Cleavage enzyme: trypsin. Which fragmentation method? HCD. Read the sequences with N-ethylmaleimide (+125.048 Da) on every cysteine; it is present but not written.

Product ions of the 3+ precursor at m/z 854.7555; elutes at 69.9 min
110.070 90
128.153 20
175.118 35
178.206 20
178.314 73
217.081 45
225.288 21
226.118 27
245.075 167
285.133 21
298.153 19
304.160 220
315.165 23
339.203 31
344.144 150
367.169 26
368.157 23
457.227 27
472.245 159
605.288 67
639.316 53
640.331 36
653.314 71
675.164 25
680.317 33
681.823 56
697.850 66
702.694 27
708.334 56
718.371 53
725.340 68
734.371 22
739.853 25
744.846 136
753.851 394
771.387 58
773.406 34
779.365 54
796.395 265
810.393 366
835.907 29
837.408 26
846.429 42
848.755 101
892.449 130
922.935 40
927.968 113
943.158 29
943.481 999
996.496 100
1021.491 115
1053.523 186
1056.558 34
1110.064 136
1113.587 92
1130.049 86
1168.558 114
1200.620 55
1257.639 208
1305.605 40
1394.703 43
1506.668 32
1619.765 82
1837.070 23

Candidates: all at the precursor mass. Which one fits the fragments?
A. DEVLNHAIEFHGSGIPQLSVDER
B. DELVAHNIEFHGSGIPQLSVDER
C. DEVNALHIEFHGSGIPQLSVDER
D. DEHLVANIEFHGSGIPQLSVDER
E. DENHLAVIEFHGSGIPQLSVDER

Answer: A (DEVLNHAIEFHGSGIPQLSVDER). Matched b and y ions per candidate: 35 for A, 32 for B, 32 for C, 30 for D and 30 for E.

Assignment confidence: secure, 99%
Fragment matches: 943.481 [y8+], 753.851 [b14++], 810.393 [b15++], 304.160 [y2+], 1257.639 [y12+], 1053.523 [y19++], 245.075 [b2+], 472.245 [y8++], 344.144 [b3+], 1110.064 [y20++], 744.846 [b14-H2O++], 892.449 [b8+], 1021.491 [b9+], 1168.558 [b10+], 927.968 [y17++], 848.755 [parent-H2O+++], 996.496 [y18++], 1113.587 [y10+], 110.070 [imm H], 1130.049 [b21++], 1619.765 [b15+], 653.314 [b11++], 725.340 [b13++], 605.288 [y5+], 697.850 [y13++], 771.387 [y14++], 681.823 [b12++], 708.334 [b6+], 1200.620 [y11+], 779.365 [b7+], 718.371 [y6+], 217.081 [a2+], 1394.703 [y13+], 846.429 [y7+], 1305.605 [b11+], 640.331 [int(PQLSVD)], 175.118 [y1+], 1056.558 [y9+], 339.203 [int(IPQ)], 835.907 [y15++], 457.227 [b4+], 226.118 [int(PQ)], 315.165 [int(GSGI)], 285.133 [int(FH)]